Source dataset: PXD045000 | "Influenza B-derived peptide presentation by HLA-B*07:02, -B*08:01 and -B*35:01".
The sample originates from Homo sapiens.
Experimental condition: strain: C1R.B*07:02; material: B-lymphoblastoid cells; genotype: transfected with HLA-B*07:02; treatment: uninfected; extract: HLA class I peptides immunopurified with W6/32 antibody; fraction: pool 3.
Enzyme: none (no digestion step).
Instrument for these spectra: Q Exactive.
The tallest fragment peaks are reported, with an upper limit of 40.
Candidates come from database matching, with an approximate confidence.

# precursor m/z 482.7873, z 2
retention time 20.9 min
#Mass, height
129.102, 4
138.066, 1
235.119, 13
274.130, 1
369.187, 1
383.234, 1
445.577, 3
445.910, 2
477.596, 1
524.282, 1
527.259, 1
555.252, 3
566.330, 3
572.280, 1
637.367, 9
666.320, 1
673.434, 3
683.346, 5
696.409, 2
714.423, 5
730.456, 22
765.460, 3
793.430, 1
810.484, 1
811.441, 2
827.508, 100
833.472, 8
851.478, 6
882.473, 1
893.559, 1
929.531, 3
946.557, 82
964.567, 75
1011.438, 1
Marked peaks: 235.12 = b2 | 274.13 = b3-H2O | 673.43 = y6 | 730.46 = y7 | 810.48 = y8-NH3 | 827.51 = y8 | 833.47 = b8 | 964.57 = precursor
Proposed sequence: HPGKRGLSL
Estimated probability: 0.99
Theoretical neutral mass: 963.5614 Da
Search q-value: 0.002
Protein match: CLOCK-interacting pacemaker (CIPC, Q9C0C6)
Residues: 166-174
Organism: Homo sapiens
Neutral mass: 963.560 Da